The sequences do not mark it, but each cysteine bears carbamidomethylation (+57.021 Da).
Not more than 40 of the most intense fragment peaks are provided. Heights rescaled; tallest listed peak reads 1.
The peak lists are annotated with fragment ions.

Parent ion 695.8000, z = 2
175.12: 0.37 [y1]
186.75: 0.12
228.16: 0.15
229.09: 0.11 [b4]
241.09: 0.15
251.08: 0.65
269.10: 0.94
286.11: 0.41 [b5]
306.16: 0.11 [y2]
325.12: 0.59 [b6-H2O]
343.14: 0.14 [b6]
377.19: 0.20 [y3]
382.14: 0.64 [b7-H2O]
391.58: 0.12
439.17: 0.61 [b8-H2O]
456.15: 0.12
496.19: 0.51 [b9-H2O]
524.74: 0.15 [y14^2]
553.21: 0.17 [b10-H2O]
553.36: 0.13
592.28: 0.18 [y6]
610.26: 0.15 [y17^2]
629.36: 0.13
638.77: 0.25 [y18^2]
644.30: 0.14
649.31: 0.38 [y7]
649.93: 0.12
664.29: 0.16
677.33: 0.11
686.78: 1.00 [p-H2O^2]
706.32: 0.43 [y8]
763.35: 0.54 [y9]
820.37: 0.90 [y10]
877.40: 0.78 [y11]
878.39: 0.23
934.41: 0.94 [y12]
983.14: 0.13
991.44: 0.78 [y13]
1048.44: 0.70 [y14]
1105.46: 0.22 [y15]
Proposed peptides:
1) GGGGGGGGGGGGGGGGTAMR (strong)
Calculated monoisotopic mass: 1389.5804 Da
Mass error: +3.6 ppm
Backbone bonds with an ion: 16 of 19
Measured neutral mass: 1389.585 Da
Order taken from the database: G15-T17

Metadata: Source species: Homo sapiens. Fragmented using HCD.